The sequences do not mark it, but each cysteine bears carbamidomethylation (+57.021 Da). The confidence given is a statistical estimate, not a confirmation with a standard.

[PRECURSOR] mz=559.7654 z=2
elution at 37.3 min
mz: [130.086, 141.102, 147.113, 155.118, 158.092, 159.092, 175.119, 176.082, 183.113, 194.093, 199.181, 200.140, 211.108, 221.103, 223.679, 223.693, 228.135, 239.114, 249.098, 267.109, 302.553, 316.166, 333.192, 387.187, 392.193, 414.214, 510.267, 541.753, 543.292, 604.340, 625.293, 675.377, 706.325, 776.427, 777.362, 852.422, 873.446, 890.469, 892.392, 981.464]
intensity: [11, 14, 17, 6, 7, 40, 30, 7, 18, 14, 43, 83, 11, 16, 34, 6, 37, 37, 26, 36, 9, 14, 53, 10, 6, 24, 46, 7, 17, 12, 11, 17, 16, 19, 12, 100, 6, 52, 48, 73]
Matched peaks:
175.12,y1
510.27,y4
625.29,y5
852.42,y8
981.46,y9
267.11,b2
158.09,y1-17
392.19,y3-17
249.10,b2-18
239.11,a2
228.14,int GGL
387.19,int GLDT
Sequence: HEGGLDTFSR, 99%
Modifications: none
Chemical formula: C47H71N15O17
Theoretical neutral mass: 1117.5152 Da
Mass error: +0.9 ppm
Cleavages seen: 5 of 9
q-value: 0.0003
Protein's organism: Cajanus cajan
Observed mass: 1117.516 Da

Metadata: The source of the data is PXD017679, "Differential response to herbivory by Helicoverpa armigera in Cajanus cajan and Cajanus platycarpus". The sample material stems from Cajanus cajan. Sample conditions: material: leaf. Cleavage enzyme: trypsin. Spectra were acquired on Q Exactive HF.